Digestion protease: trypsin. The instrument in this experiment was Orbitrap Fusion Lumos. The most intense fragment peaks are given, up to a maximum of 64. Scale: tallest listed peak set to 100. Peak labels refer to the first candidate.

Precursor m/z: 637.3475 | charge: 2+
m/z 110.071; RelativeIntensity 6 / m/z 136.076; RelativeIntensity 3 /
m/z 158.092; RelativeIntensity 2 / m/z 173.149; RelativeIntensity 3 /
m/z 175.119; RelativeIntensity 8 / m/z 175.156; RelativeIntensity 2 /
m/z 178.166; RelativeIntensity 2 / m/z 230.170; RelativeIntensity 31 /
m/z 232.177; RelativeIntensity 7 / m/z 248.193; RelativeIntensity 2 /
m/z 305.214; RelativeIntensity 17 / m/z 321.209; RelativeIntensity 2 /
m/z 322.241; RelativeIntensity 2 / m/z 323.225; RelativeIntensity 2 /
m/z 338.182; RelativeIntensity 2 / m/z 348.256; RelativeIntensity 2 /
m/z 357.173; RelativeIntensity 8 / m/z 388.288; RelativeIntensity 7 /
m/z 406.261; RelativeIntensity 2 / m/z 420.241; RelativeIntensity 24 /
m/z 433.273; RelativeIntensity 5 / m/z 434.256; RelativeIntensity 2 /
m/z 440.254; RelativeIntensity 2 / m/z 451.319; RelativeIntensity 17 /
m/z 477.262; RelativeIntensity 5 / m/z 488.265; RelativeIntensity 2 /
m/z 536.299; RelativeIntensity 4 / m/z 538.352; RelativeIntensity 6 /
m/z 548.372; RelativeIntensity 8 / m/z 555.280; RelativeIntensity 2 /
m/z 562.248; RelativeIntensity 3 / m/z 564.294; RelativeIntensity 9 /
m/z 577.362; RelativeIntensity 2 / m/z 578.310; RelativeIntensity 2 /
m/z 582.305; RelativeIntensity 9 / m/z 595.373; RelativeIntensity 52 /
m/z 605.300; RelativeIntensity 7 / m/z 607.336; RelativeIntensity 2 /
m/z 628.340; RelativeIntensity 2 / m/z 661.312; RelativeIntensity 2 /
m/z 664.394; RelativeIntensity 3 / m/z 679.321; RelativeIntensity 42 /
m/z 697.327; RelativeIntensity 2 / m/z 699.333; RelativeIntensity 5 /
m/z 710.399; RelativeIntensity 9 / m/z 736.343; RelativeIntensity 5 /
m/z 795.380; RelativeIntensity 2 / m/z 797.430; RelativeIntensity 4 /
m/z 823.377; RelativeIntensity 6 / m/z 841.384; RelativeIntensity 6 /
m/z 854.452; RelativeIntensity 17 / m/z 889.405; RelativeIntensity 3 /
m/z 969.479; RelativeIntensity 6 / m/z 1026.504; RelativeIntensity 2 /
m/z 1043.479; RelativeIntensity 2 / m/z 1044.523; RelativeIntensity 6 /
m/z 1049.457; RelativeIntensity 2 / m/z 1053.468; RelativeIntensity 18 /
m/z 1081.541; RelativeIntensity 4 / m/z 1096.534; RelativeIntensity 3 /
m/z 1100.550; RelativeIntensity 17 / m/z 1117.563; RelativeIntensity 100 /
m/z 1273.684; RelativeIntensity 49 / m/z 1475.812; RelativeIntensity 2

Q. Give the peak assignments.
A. y3 (595.37), prec (1273.68), b4 (679.32), b1 (420.24), y1 (451.32), intact tag (305.21), y6 (854.45), b3 (564.29), y4 (710.40), y2 (538.35), b6 (823.38), b2 (477.26), b5 (736.34), a3 (536.30), y5 (797.43), a6 (795.38), prec-H2O^2 (628.34), y3-H2O (577.36), b4-H2O (661.31)

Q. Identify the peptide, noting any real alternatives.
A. {"(tmtpro)-DGSN(deam)GSK(tmtpro)": "99%"}

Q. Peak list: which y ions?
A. y1, y2, y3, y4, y5 and y6.

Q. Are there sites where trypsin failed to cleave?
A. No.

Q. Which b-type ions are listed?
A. b1, b2, b3, b4, b5 and b6.

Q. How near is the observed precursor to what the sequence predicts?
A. theoretical_mz=637.3476; error=-0.2 ppm.